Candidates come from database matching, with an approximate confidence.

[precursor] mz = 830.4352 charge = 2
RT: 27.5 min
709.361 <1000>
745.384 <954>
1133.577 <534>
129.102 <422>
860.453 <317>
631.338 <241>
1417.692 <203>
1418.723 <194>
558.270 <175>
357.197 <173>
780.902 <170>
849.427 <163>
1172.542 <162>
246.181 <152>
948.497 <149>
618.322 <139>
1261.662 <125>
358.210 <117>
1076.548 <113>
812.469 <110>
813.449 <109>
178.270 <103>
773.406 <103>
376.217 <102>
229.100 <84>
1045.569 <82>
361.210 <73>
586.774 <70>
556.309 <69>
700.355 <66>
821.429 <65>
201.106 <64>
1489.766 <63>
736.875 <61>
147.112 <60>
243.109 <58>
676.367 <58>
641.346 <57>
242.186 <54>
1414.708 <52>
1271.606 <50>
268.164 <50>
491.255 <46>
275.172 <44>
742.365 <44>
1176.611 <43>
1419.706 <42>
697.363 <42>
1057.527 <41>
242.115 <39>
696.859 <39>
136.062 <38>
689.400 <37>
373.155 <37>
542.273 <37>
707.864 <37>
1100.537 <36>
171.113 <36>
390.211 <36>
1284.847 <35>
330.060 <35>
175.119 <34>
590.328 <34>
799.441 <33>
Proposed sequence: VAPMKGQVC[+57.0215]VVTGASR
Estimated confidence: 99%
Theoretical neutral mass: 1658.8596 Da
Precursor mass error: -2.3 ppm
Matched intensity: 41%
Bonds covered: 13 of 15
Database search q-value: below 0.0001
Protein match: Dehydrogenase/reductase SDR family member 1 (Dhrs1, Q99L04)
Protein's organism: Mus musculus
Measured neutral mass: 1658.856 Da
Labelled peaks:
b2: 171.113
y1: 175.119
b3: 268.164
int PMK: 357.197
y4: 390.211
y5: 491.255
int PMKGQ: 542.273
y6: 590.328
y12++: 631.338
int PMKGQV: 641.346
y7: 689.400
y13++: 696.859
y13++ isotope: 697.363
y14-NH3++: 736.875
y14++: 745.384
y15++: 780.902
prec-H2O++: 821.429
y8: 849.427
y9: 948.497
y10: 1076.548
y11: 1133.577
y12: 1261.662
y14: 1489.766

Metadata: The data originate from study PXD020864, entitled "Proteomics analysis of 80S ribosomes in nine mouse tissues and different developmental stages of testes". The specimen is from Mus musculus. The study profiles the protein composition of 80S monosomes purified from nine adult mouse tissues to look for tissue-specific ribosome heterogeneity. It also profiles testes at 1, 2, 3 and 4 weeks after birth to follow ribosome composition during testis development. Proteins were subjected to digestion with trypsin. For these measurements the instrument was Orbitrap Fusion Lumos and fragmentation was done by HCD.